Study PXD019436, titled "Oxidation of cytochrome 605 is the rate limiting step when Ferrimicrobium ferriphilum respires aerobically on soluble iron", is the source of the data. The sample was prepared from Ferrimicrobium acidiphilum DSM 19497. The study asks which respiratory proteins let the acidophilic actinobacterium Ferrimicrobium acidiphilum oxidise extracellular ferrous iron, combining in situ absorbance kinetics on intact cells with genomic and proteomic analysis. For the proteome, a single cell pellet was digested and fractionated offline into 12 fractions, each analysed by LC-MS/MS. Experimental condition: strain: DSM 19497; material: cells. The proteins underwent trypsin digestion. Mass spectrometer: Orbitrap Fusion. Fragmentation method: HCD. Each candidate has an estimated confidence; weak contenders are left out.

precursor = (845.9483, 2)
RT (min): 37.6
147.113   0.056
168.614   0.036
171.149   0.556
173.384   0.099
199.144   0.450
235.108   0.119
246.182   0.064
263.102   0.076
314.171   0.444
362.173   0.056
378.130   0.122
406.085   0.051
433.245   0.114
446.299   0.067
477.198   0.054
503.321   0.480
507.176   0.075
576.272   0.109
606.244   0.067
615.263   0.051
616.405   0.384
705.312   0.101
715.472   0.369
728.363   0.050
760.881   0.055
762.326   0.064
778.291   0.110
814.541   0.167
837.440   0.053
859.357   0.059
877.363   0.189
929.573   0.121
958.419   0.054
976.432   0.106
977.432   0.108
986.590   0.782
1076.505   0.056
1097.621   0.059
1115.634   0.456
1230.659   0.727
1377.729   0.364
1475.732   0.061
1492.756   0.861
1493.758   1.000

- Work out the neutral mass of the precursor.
  Evaluating 2 × (m/z − 1.00728) gives 1689.882 Da.

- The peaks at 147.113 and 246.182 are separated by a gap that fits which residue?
  The separation is 99.069, consistent with valine (V) at residue mass 99.068.

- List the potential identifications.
  1. VVDFDEGDVVIGTVVK (0.99)

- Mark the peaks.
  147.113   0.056 y1
168.614   0.036 none
171.149   0.556 a2
173.384   0.099 none
199.144   0.450 b2
235.108   0.119 DF-CO internal
246.182   0.064 y2
263.102   0.076 DF internal
314.171   0.444 b3
362.173   0.056 VDF internal
378.130   0.122 DFD internal
406.085   0.051 none
433.245   0.114 none
446.299   0.067 y4
477.198   0.054 VDFD internal
503.321   0.480 y5
507.176   0.075 DFDE internal
576.272   0.109 b5
606.244   0.067 none
615.263   0.051 none
616.405   0.384 y6
705.312   0.101 b6
715.472   0.369 y7
728.363   0.050 none
760.881   0.055 none
762.326   0.064 b7
778.291   0.110 none
814.541   0.167 y8
837.440   0.053 precursor-NH3 2+
859.357   0.059 b8-H2O
877.363   0.189 b8
929.573   0.121 y9
958.419   0.054 b9-H2O
976.432   0.106 b9
977.432   0.108 b9 isotope
986.590   0.782 y10
1076.505   0.056 none
1097.621   0.059 y11-H2O
1115.634   0.456 y11
1230.659   0.727 y12
1377.729   0.364 y13
1475.732   0.061 y14-NH3
1492.756   0.861 y14
1493.758   1.000 y14 isotope

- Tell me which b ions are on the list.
  b2, b3, b5, b6, b7, b8 and b9.

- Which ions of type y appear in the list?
  y1, y2, y4, y5, y6, y7, y8, y9, y10, y11, y12, y13 and y14.

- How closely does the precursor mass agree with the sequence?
  The calculated m/z is 845.9485, so the error is -0.3 ppm.

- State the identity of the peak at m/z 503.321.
  m/z 503.321 = y5; the last 5 residues (GTVVK), charge 1+.